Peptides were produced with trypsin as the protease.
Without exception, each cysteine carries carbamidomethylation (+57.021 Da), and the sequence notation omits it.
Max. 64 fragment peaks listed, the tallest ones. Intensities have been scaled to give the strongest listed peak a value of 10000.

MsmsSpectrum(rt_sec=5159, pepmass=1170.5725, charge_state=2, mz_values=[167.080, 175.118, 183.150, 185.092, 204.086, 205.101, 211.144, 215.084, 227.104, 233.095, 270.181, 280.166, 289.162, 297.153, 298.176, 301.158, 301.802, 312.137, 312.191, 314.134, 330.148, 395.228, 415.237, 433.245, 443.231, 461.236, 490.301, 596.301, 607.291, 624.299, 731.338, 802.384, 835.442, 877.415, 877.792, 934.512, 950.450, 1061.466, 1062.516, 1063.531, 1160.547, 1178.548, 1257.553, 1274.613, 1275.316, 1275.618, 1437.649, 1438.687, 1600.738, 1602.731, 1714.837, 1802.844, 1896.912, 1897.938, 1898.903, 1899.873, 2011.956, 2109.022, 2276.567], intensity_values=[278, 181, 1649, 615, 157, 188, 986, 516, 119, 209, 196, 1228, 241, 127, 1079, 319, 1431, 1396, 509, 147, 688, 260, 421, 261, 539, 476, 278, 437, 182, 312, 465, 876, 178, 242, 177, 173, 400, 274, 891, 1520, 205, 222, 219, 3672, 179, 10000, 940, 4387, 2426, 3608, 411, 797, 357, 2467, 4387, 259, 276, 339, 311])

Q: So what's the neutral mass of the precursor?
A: M = (m/z − 1.00728) × 2 = 2339.130 Da.

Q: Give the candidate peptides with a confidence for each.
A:
1. MTPLPSIYYPDFIAANQENR, very strong

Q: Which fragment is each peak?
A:
* 175.118 = y1
* 205.101 = a2
* 215.084 = b2-H2O
* 233.095 = b2
* 280.166 = internal LPS-H2O
* 289.162 = y2
* 298.176 = internal LPS
* 312.137 = b3-H2O
* 312.191 = internal TPL
* 330.148 = b3
* 395.228 = internal PLPS
* 415.237 = a4
* 443.231 = b4
* 461.236 = internal PSIY
* 624.299 = internal PSIYY
* 731.338 = y6
* 802.384 = y7
* 1062.516 = y9
* 1160.547 = y10-NH3
* 1274.613 = y11
* 1437.649 = y12
* 1600.738 = y13

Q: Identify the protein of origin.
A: inositol-3-phosphate synthase (SMACR_06543, A0A8S8ZXD5), residues 193 to 212.